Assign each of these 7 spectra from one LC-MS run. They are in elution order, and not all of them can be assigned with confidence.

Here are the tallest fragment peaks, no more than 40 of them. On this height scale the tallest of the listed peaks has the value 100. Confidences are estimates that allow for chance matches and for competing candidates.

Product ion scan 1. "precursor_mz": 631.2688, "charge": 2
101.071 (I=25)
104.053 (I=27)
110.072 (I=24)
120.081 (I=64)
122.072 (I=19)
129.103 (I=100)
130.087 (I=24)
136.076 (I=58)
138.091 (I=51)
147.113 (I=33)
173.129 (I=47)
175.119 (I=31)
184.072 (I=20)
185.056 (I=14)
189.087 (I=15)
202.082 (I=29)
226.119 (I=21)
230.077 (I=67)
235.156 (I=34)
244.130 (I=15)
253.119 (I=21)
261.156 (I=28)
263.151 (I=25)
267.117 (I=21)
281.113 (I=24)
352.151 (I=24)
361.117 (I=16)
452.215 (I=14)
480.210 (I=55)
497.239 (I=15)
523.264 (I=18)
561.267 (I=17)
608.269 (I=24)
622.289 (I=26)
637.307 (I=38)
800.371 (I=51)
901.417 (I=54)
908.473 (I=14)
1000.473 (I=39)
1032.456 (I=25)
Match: NDMTYNYANR (99%)
Peak identities: [(104.053, "imm(M)"), (136.076, "imm(Y)"), (175.119, "y1"), (202.082, "a2"), (230.077, "b2"), (361.117, "b3"), (523.264, "y4"), (637.307, "y5"), (800.371, "y6"), (901.417, "y7"), (1032.456, "y8")]

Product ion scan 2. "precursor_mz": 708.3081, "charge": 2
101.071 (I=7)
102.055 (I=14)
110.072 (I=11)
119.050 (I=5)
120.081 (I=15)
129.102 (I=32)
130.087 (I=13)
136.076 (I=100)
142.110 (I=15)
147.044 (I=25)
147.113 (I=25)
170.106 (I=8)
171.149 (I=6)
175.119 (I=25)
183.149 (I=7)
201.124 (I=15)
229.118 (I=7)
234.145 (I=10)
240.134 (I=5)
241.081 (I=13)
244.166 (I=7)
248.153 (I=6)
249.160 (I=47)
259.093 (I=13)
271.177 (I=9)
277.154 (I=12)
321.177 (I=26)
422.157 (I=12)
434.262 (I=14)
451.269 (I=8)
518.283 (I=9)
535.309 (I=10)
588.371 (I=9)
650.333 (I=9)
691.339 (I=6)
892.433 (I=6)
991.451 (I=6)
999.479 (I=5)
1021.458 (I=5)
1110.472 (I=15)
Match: no confident match

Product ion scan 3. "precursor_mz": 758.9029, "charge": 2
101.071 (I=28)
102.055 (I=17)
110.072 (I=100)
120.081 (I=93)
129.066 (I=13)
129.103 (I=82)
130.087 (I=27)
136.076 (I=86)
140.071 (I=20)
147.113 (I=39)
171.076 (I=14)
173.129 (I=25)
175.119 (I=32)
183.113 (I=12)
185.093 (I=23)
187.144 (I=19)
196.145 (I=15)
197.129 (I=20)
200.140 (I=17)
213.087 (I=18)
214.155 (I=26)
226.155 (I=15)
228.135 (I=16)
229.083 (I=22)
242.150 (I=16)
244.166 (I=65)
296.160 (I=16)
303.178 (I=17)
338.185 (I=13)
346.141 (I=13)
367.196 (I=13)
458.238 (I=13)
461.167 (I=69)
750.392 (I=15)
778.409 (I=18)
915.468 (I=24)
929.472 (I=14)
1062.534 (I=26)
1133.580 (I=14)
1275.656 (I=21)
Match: QLAAAFHEEFVVR (99%)
Peak identities: [(101.071, "a1"), (102.055, "imm(E)"), (110.072, "imm(H)"), (120.081, "imm(F)"), (175.119, "y1"), (214.155, "a2"), (242.150, "b2"), (296.160, "b3-NH3"), (367.196, "b4-NH3"), (458.238, "y7 2+"), (750.392, "precursor-NH3 2+"), (778.409, "y6"), (915.468, "y7"), (1062.534, "y8"), (1133.580, "y9"), (1275.656, "y11")]

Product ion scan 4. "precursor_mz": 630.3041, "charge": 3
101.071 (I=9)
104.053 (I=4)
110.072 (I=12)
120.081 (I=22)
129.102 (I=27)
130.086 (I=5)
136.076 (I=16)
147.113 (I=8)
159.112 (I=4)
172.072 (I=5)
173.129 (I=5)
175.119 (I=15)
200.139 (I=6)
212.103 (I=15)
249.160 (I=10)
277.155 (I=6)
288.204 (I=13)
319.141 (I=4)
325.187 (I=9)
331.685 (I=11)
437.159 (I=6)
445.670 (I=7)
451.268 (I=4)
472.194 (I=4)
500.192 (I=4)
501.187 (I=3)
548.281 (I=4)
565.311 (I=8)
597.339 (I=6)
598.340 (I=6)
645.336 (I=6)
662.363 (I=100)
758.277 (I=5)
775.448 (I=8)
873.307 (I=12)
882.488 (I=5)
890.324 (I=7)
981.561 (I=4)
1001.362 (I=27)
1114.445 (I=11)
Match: SGMSHEEDQLIPNLYR (99%)
Peak identities: [(101.071, "imm(Q)"), (104.053, "imm(M)"), (110.072, "imm(H)"), (136.076, "imm(Y)"), (175.119, "y1"), (212.103, "int(PN)"), (249.160, "int(LY-CO)"), (277.155, "int(LY)"), (325.187, "int(IPN)"), (331.685, "y5 2+"), (437.159, "b8 2+"), (451.268, "y3"), (472.194, "a5"), (500.192, "b5"), (501.187, "b9 2+"), (548.281, "y4-NH3"), (565.311, "y4"), (645.336, "y5-NH3"), (662.363, "y5"), (758.277, "b7"), (775.448, "y6"), (873.307, "b8"), (1001.362, "b9"), (1114.445, "b10")]

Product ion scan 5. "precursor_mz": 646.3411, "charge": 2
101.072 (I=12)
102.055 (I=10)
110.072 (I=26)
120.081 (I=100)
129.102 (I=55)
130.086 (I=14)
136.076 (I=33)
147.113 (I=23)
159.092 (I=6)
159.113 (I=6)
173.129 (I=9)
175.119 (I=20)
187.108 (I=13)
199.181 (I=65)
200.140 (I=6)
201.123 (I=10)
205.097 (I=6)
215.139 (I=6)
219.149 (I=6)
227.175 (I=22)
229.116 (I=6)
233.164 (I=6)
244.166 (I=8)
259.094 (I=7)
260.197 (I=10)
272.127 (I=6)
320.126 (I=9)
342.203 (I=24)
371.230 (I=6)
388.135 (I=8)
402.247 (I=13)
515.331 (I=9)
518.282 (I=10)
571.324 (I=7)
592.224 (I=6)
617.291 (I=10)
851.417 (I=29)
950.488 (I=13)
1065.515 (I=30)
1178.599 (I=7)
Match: ILDVGFEEELK (99%)
Peak identities: [(102.055, "imm(E)"), (120.081, "imm(F)"), (129.102, "y1-H2O"), (130.086, "y1-NH3"), (147.113, "y1"), (199.181, "a2"), (205.097, "int(GF)"), (227.175, "b2"), (259.094, "int(EE)"), (260.197, "y2"), (272.127, "int(DVG)"), (342.203, "b3"), (371.230, "y3-H2O"), (388.135, "int(EEE)"), (518.282, "y4"), (851.417, "y7"), (950.488, "y8"), (1065.515, "y9"), (1178.599, "y10")]

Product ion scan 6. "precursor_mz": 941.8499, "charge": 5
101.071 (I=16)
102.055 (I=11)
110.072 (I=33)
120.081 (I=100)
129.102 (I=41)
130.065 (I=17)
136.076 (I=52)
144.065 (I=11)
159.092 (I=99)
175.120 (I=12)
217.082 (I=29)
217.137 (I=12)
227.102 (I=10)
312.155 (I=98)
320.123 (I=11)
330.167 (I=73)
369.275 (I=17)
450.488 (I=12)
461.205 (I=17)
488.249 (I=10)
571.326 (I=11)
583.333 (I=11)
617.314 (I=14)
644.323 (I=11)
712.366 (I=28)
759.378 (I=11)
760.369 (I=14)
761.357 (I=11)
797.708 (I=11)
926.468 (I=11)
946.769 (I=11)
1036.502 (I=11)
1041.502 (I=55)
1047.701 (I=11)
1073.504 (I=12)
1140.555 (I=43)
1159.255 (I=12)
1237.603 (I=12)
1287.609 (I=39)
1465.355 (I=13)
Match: not identified

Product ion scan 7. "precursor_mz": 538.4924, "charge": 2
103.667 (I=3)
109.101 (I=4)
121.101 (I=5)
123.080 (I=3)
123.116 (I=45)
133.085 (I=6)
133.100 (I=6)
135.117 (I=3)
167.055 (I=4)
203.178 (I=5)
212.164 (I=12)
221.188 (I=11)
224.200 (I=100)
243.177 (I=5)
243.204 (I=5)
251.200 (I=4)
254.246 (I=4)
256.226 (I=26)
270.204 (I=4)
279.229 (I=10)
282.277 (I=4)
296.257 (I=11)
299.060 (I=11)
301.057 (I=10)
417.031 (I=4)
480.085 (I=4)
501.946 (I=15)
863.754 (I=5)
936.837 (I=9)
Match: unknown

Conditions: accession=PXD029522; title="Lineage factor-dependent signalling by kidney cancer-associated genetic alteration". Species sampled: Homo sapiens. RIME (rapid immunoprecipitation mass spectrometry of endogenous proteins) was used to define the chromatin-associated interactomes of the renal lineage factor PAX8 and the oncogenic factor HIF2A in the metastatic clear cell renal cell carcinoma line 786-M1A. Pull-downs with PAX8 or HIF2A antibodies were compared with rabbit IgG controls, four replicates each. Experimental condition: material: cells; health: clear cell renal cell carcinoma; treatment: anti-PAX8 pull-down. The peptides come from proteins digested with trypsin. Tandem mass spectra were obtained on Q Exactive by means of HCD fragmentation.